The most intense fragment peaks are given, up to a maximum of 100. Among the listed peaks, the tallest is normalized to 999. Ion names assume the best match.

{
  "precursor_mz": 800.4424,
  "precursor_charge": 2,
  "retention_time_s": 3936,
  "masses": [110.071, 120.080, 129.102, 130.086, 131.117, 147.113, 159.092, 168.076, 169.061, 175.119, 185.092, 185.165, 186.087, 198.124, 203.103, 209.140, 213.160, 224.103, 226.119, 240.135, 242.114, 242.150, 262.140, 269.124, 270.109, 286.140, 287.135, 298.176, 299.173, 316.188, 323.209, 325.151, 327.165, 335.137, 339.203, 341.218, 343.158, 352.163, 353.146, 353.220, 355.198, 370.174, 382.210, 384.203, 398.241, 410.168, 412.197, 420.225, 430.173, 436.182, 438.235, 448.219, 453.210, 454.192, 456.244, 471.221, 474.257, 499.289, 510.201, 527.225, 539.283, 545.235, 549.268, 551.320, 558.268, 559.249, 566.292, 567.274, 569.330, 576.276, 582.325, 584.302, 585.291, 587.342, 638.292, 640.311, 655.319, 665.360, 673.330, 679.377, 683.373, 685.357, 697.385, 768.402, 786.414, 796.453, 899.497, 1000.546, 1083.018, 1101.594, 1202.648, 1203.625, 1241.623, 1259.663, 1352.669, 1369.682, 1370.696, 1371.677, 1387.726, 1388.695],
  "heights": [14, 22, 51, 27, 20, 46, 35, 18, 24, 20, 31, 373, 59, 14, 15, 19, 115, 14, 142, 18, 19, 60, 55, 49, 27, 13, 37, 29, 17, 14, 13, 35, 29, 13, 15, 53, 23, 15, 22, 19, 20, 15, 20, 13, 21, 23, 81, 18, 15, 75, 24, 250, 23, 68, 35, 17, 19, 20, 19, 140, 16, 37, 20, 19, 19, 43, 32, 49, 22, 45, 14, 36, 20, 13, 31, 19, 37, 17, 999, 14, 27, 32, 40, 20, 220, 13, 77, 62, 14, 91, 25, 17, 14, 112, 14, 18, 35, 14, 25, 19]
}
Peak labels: 129.102 y1-H2O, 130.086 y1-NH3, 147.113 y1, 159.092 immonium W, 185.092 TT-H2O internal, 185.165 a2, 186.087 QG internal, 198.124 PQ-CO internal, 203.103 TT internal, 213.160 b2, 226.119 PQ internal, 242.150 IQ internal, 262.140 y2, 269.124 QGT-H2O internal, 287.135 QGT internal, 298.176 TTL-H2O internal, 299.173 IQG internal, 316.188 TTL internal, 323.209 b3-H2O, 339.203 LPQ internal, 341.218 b3, 398.241 b4, 412.197 PQW internal, 430.173 QWD internal, 448.219 y3, 499.289 b5, 527.225 PQWD internal, 558.268 y4-H2O, 559.249 y4-NH3, 576.276 y4, 582.325 b6-H2O, 655.319 y5-H2O, 673.330 y5, 683.373 b7-H2O, 685.357 y12-H2O++, 768.402 y6-H2O, 786.414 y6, 796.453 b8-H2O, 899.497 y7, 1000.546 y8, 1101.594 y9, 1202.648 y10, 1259.663 y11, 1370.696 y12-NH3, 1387.726 y12
Proposed sequence: VIQGTTTLLPQWDK
Assignment confidence: almost certain, 99%
Other possibilities: none
Monoisotopic mass: 1598.8668 Da
Matched intensity: 74%
Protein match: Phosphate-regulating neutral endopeptidase PHEX (PHEX, P78562)
Residues: 392-405
Neutral mass: 1598.870 Da

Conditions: Biological source: Homo sapiens. Experimental condition: clinical group: histologically normal; time: adult; material: ovary; extract: basic reversed-phase peptide fractionation; method: basic reversed-phase fractionation, LTQ Orbitrap Elite; fraction: 02. Cleaved with trypsin. These are HCD spectra.